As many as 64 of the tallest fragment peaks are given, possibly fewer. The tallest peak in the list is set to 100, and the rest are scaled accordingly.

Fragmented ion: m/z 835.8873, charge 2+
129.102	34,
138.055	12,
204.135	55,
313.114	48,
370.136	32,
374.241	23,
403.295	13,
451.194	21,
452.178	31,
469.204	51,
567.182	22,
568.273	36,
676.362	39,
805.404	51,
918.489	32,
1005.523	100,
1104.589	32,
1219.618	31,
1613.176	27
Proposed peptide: VGS(ph)QDVSLESSQAVGK
Certainty: high
Other possibilities: none
Modifications: phosphorylation on S3
Formula: C65H112N19O30P
Monoisotopic mass: 1669.7560 Da
Error: +2.4 ppm
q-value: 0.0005
Neutral mass: 1669.760 Da
Order not shown by the fragments: V1-Q4, S10-Q12, A13-V14, G15-K16
Fragment matches: {"a2": 129.102, "y2": 204.135, "y4": 374.241, "b5-H3PO4": 469.204, "b5": 567.182, "b6-H3PO4": 568.273, "y7": 676.362, "y8": 805.404, "y9": 918.489, "y10": 1005.523, "y11": 1104.589, "y12": 1219.618}

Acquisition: The analysed material came from Homo sapiens. Sample details: strain: U2OS; material: cells; genotype: stable HA-RelA expression; treatment: etoposide; dose: 50 µM; time: 60 min; medium: DMEM with 10% FBS; extract: anti-HA RelA immunoprecipitation, TiO2 phosphopeptide enrichment. Digested with trypsin. Note that the data were acquired on Q Exactive HF with HCD fragmentation.